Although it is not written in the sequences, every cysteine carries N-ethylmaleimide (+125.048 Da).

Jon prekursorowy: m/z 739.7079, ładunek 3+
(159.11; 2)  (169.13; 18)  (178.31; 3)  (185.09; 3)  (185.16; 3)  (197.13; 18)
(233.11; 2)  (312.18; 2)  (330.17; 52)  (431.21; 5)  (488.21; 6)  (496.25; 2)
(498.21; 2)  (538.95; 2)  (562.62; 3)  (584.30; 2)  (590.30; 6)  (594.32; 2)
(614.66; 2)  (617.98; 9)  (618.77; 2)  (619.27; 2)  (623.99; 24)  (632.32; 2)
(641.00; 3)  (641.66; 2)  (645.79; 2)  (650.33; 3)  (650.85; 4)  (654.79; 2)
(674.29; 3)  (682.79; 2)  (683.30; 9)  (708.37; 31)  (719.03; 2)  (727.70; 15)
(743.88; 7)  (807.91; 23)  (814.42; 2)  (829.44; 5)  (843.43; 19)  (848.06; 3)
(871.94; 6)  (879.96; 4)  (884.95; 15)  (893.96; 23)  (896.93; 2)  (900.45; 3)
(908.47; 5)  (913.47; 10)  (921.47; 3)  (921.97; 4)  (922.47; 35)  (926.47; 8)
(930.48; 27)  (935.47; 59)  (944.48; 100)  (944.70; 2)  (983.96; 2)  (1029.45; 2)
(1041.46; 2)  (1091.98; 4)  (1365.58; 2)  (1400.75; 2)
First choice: SREDLGRPIYLDAQATTPVD
P(correct): 0.99
Elemental formula: C95H153N27O34
Share of listed intensity explained: 61%
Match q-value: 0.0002
Source protein: cysteine desulfurase (FGENESH: predicted gene_4.213, A0A0K3CHA4)
Organism: Rhodotorula toruloides
Precursor neutral mass: 2216.102 Da
Order taken from the database: S1-D4, L5-R7, P8-L11, V19-D20
Labelled peaks: 169.13: internal PV-CO; 197.13: internal PV; 233.11: y2; 330.17: y3; 431.21: y4; 488.21: b4; 650.85: b11^2; 708.37: b12^2; 743.88: b13^2; 807.91: b14^2; 814.42: b7; 843.43: b15^2; 884.95: b16-H2O^2; 893.96: b16^2; 935.47: b17-H2O^2; 944.48: b17^2

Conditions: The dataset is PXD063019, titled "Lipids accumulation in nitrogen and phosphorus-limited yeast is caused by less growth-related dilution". Organisms in this study: Yarrowia lipolytica and Rhodotorula toruloides. Experimental condition: strain: IFO0880; material: cells; method: label-free data-dependent acquisition, Orbitrap Fusion Lumos. Enzyme used for proteolysis: trypsin. Fragmentation used: HCD.